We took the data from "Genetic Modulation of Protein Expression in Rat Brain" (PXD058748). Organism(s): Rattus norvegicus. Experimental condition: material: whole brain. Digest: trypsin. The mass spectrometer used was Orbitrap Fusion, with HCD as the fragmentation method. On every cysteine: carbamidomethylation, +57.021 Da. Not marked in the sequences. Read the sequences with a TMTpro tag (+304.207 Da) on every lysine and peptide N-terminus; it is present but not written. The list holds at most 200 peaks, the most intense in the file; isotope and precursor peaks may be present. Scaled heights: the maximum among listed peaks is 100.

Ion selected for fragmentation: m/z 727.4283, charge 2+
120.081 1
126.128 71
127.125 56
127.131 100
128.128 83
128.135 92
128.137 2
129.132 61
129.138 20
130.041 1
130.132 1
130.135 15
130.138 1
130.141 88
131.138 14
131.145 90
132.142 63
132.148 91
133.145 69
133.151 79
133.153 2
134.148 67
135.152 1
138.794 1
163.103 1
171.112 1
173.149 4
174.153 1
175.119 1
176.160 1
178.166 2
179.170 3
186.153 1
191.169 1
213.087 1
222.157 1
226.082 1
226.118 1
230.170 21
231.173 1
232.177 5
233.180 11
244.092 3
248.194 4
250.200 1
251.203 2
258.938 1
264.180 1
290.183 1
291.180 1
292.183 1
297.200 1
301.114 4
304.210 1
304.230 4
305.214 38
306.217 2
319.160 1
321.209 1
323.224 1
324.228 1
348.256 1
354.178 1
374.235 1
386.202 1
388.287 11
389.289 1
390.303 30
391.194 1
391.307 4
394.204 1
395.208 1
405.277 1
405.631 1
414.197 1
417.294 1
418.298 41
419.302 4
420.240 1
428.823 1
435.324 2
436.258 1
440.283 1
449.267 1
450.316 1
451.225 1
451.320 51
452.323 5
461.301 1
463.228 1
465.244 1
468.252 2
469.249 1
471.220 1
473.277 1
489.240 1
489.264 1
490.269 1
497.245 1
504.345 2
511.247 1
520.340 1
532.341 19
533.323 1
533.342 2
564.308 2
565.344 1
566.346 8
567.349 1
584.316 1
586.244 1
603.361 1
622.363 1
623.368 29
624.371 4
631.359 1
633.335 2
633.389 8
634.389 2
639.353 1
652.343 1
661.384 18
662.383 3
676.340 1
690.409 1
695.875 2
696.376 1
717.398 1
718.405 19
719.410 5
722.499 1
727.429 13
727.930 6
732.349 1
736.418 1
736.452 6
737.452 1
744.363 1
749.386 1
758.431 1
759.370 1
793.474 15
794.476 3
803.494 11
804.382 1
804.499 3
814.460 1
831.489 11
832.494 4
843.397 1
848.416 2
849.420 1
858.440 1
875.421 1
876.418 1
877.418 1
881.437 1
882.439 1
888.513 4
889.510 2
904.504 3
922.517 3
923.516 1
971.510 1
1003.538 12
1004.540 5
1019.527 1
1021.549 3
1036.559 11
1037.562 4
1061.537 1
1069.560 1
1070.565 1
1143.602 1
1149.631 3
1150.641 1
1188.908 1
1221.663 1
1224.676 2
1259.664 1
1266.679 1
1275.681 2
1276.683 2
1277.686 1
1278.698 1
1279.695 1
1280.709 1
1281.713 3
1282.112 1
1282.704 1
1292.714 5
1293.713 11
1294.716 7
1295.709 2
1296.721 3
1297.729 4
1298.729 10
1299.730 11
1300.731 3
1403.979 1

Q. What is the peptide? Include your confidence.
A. INEGIGDK
Reliability: 99%

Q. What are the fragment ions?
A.
m/z 127.131: reporter ion
m/z 128.135: reporter ion
m/z 132.148: reporter ion
m/z 131.145: reporter ion
m/z 130.141: reporter ion
m/z 128.128: reporter ion
m/z 133.151: reporter ion
m/z 126.128: reporter ion
m/z 133.145: reporter ion
m/z 134.148: reporter ion
m/z 132.142: reporter ion
m/z 129.132: reporter ion
m/z 127.125: reporter ion
m/z 451.320: y1
m/z 418.298: b1
m/z 305.214: tag ion
m/z 390.303: a1
m/z 623.368: y3
m/z 129.138: reporter ion
m/z 718.405: b4
m/z 532.341: b2
m/z 661.384: b3
m/z 130.135: reporter ion
m/z 793.474: y5
m/z 131.138: reporter ion
m/z 727.429: prec²⁺
m/z 1003.538: b7
m/z 831.489: b5
m/z 1036.559: y7
m/z 803.494: a5
m/z 633.389: a3
m/z 566.346: y2
m/z 727.930: prec²⁺+i
m/z 736.452: y4
m/z 452.323: y1+i
m/z 1004.540: b7+i
m/z 719.410: b4+i
m/z 624.371: y3+i
m/z 419.302: b1+i
m/z 832.494: b5+i
m/z 1037.562: y7+i
m/z 888.513: b6
m/z 301.114: internal-NEG
m/z 391.307: a1+i
m/z 794.476: y5+i
m/z 904.504: y6-H2O
m/z 804.499: a5+i
m/z 922.517: y6
m/z 244.092: internal-NE
m/z 662.383: b3+i
m/z 504.345: a2
m/z 634.389: a3+i
m/z 306.217: tag ion+i
m/z 533.342: b2+i
m/z 889.510: b6+i
m/z 133.153: reporter ion
m/z 128.137: reporter ion
m/z 690.409: a4
m/z 814.460: b5-NH3
m/z 130.138: reporter ion
m/z 567.349: y2+i
m/z 414.197: internal-NEGI
m/z 130.132: reporter ion
m/z 923.516: y6+i
m/z 1019.527: y7-NH3
m/z 171.112: internal-GI
m/z 226.082: internal-NE-H2O
m/z 737.452: y4+i
m/z 135.152: reporter ion